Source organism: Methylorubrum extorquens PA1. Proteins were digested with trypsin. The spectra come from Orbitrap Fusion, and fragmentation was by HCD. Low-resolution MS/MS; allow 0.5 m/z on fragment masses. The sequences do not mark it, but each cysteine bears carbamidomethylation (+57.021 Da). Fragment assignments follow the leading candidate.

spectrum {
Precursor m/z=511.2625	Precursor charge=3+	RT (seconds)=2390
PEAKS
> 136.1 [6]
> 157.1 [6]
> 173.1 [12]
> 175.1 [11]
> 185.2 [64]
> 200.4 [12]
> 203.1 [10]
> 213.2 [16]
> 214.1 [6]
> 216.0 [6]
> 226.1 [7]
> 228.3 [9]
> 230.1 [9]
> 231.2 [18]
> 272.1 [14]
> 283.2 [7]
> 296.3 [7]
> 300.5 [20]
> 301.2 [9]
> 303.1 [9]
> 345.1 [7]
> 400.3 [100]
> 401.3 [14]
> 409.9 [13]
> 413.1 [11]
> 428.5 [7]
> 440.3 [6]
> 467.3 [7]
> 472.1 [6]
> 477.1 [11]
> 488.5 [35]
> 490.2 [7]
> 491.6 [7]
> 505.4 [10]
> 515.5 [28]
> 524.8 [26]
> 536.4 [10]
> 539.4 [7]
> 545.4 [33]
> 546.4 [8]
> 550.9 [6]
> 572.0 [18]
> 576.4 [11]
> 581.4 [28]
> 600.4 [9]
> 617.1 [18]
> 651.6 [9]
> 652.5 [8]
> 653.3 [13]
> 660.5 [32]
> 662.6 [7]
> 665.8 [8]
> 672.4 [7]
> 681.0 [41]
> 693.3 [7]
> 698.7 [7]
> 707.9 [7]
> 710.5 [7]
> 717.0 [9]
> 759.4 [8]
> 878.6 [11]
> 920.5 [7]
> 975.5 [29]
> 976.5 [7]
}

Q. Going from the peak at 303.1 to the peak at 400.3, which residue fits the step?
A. The spacing comes out at 97.2. That corresponds to proline (P), residue mass 97.1.

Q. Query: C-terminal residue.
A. Lysine, written K.

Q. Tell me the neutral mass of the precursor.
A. 1530.766 Da. Working: subtract the proton mass 1.00728 from the m/z, then multiply by 3.

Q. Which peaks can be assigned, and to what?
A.
ion	m/z
y2 +RK	303.1
y3 +P	400.3
y7	878.6
y8 +P	975.5
y8^2	488.5
y9^2 +N	545.4
y11^2 +TE	660.5
y12^2 +L	717.0
b2 +VL	213.2
b12^2	693.3
y9-H2O^2	536.4
y12-H2O^2	707.9
b3-H2O	296.3
a2	185.2
prec-H2O^3	505.4
y3 isotope	401.3
y8 isotope	976.5

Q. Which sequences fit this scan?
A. VLTENPSEFDPRK (prob. 99%)

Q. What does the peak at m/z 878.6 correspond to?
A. Peak m/z 878.6 -> y7: the last 7 residues (SEFDPRK), charge 1+.

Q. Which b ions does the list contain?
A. b2 and b12.

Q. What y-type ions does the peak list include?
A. y2, y3, y7, y8, y9, y11 and y12.

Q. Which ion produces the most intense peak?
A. mz=400.3; ion=y3; description=the last 3 residues (PRK), charge 1+